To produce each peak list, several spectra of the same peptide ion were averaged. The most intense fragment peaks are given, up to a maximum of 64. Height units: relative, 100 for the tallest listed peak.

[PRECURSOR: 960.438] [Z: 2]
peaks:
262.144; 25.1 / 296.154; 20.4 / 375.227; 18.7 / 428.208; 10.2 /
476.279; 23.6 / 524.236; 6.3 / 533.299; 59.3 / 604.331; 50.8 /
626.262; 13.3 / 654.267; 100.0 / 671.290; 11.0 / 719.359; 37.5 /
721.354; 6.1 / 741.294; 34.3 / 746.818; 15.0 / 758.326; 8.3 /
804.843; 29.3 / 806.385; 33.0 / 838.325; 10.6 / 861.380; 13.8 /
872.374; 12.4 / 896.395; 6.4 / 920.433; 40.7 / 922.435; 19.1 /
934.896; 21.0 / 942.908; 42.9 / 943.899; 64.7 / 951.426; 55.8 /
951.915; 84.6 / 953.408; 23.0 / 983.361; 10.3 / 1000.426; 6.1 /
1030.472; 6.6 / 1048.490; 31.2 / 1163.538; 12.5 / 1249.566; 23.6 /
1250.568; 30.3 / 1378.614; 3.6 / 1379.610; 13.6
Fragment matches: 262.144 is y2 +SR, 375.227 is y3 +L, 476.279 is y4 +T, 533.299 is y5 +G, 604.331 is y6 +A, 719.359 is y7 +D, 806.385 is y8 +S, 920.433 is y9 +N, 1048.490 is y10 +Q, 1249.566 is y12 +SN, 1378.614 is y13 +E, 746.818 is y14++ +N, 896.395 is y17++ +AID, 428.208 is b4, 671.290 is b6 +NE, 758.326 is b7 +S, 872.374 is b8 +N, 1000.426 is b9 +Q, 1030.472 is y10-H2O, 296.154 is b3-NH3, 524.236 is b5-H2O, 654.267 is b6-NH3, 741.294 is b7-NH3, 951.426 is p-H2O++, 951.915 is p-NH3++, 1250.568 is y12 isotope
Potential peptides:
  QAIDNESNQNSDAGTLSR (prob. 0.99)
PTMs: none
Chemical formula: C74H122N26O34
Calculated monoisotopic mass: 1918.8617 Da
Explained intensity: 73%
Backbone bonds with an ion: 14 of 17
Stretches of unproven order: A2-D4, S17-R18

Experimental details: The specimen is from Zea mays. Fragmentation | CID.